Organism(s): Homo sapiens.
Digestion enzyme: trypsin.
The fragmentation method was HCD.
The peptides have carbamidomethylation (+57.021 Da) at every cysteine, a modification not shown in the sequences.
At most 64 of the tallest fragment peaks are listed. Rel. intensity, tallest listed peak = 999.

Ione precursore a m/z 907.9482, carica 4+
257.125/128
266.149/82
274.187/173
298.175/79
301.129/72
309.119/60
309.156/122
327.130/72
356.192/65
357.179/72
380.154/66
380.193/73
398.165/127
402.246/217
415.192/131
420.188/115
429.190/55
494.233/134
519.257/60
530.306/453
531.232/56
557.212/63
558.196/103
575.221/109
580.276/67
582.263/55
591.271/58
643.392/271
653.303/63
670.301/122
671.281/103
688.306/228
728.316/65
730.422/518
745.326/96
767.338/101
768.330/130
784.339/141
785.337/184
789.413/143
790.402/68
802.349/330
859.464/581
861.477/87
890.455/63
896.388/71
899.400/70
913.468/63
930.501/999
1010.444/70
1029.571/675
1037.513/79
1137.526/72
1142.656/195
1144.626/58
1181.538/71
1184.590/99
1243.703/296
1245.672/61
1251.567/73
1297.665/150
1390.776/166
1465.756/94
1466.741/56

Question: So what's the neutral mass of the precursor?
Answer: Result 3627.764 Da; calc: (m/z − 1.00728) × 4.

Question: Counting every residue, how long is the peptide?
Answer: Residue count: 32.

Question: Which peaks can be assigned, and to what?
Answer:
| m/z | ion |
|---|---|
| 257.13 | b2 |
| 274.19 | y2 |
| 301.13 | NW internal |
| 309.16 | PPN internal |
| 327.13 | b3-NH3 |
| 356.19 | LQN internal |
| 357.18 | LDQ internal |
| 380.19 | PPNA internal |
| 398.17 | b4-NH3 |
| 402.25 | y3 |
| 415.19 | b4 |
| 429.19 | QNW internal |
| 530.31 | y4 |
| 557.21 | b5-H2O |
| 558.20 | b5-NH3 |
| 575.22 | b5 |
| 643.39 | y5 |
| 653.30 | PPNACL internal |
| 670.30 | b6-H2O |
| 671.28 | b6-NH3 |
| 688.31 | b6 |
| 730.42 | y6 |
| 745.33 | b7 |
| 784.34 | b8-H2O |
| 802.35 | b8 |
| 859.46 | y7 |
| 899.40 | b9 |
| 913.47 | y8-NH3 |
| 930.50 | y8 |
| 1029.57 | y9 |
| 1142.66 | y10 |
| 1181.54 | b12 |
| 1243.70 | y11 |
| 1390.78 | y12 |

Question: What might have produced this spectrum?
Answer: QQSACIGGPPNACLDQLQNWFTIVAESLQQVR (confidence 0.99)

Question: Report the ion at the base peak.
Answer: Peak at m/z 930.501, assigned y8: the last 8 residues (AESLQQVR), charge 1+.

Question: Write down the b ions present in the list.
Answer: b2, b4, b5, b6, b7, b8, b9 and b12.

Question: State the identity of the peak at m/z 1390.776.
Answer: mz=1390.776; ion=y12; description=the last 12 residues (FTIVAESLQQVR), charge 1+

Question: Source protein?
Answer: Signal transducer and activator of transcription 1-alpha/beta (STAT1, P42224), residues 243 to 274.